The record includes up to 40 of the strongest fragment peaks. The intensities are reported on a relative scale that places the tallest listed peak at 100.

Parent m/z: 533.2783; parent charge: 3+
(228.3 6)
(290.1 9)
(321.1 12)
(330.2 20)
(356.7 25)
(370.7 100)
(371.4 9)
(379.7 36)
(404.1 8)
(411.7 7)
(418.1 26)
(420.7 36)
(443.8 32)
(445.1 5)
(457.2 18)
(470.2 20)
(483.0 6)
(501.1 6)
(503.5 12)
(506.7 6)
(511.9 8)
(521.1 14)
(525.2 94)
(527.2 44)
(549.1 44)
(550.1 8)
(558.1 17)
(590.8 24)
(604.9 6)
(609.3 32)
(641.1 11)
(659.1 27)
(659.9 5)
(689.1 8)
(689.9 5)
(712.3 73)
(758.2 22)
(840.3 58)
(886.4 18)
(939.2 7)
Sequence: (tmt)-TQVTVQYMQDR
Certainty: high
Elemental formula: C65[13C]4H113N18[15N]O22S
Calculated monoisotopic mass: 1596.8133 Da
Precursor error: -0.1 ppm
Matched intensity: 84%
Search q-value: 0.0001
Source protein: S-adenosylmethionine synthase isoform type-2 (Mat2a, Q3THS6)
Measured neutral mass: 1596.813 Da
Order taken from the database: T1-V3, D10-R11
Peak labels:
ion	m/z
y2	290.1
b4++	330.2
y5++	356.7
b5-H2O++	370.7
b5++	379.7
y6-H2O++	411.7
y3	418.1
y6++	420.7
b6++	443.8
y7++	470.2
y8++	521.1
b7++	525.2
p-H2O+++	527.2
y4	549.1
y4 M+1	550.1
b3	558.1
b8++	590.8
b4-H2O	641.1
b4	659.1
b4 M+1	659.9
y5 or b10++	712.3
b5	758.2
y6	840.3
b6	886.4
y7	939.2

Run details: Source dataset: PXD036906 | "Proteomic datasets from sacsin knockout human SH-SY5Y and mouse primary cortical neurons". Sample organism: Mus musculus. The protease here was trypsin. For these spectra the fragmentation method was CID. Low-resolution MS/MS; allow 0.5 m/z on fragment masses.